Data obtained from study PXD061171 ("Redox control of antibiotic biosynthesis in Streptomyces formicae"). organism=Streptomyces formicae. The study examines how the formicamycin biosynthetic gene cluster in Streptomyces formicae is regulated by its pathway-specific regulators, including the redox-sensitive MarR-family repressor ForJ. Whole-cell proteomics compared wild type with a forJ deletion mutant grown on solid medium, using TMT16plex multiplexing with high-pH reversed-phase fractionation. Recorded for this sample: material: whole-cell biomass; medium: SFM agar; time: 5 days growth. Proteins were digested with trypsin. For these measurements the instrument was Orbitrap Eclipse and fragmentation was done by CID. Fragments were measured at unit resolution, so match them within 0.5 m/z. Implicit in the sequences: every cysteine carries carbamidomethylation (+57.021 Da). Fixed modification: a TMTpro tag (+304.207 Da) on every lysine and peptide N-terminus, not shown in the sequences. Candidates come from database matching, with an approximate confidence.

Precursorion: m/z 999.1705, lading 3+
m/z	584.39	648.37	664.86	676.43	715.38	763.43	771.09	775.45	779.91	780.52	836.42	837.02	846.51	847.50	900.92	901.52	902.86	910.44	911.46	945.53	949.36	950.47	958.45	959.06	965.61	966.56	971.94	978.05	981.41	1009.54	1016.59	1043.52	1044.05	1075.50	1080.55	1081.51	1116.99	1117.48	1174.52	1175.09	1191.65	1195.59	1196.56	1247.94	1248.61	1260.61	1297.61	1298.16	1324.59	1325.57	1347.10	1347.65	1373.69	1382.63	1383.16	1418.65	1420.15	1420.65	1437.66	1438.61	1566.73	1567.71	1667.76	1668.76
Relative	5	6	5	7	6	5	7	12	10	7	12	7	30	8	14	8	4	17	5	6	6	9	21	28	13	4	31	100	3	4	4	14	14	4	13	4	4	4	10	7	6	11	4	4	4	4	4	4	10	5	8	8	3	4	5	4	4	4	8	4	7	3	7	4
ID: GQWVAFPTHTELEDAVFDM[+15.9949]VVAGR, 99%
Molecular formula: C129[13C]7H204N32[15N]2O40S | Precursor mass error: +0.9 ppm | Matched intensity: 51% | Cleavages seen: 16 of 23 | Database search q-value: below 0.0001 | Source protein: Polyribonucleotide nucleotidyltransferase (pnp, A0ABY3WHJ1)
Peak labels: 763.43 is y7, 910.44 is y8, 1009.54 is y9, 1080.55 is y10, 1195.59 is y11, 1324.59 is y12, 1437.66 is y13, 1566.73 is y14, 1667.76 is y15, 902.86 is y16++, 1075.50 is y19++, 676.43 is b3, 775.45 is b4, 846.51 is b5, 1191.65 is b8, 664.86 is b9++, 715.38 is b10++, 779.91 is b11++, 836.42 is b12++, 900.92 is b13++, 958.45 is b14++, 1043.52 is b16++, 1116.99 is b17++, 1297.61 is b20++, 1347.65 is b21++, 1382.63 is b22++, 1420.65 is y13-NH3, 1373.69 is b22-H2O++, 965.61 is a6, 1174.52 is b18++ or b8-NH3, 847.50 is b5 M+1, 911.46 is y8 M+1, 1081.51 is y10 M+1, 1196.56 is y11 M+1, 1325.57 is y12 M+1, 1438.61 is y13 M+1, 1567.71 is y14 M+1, 1668.76 is y15 M+1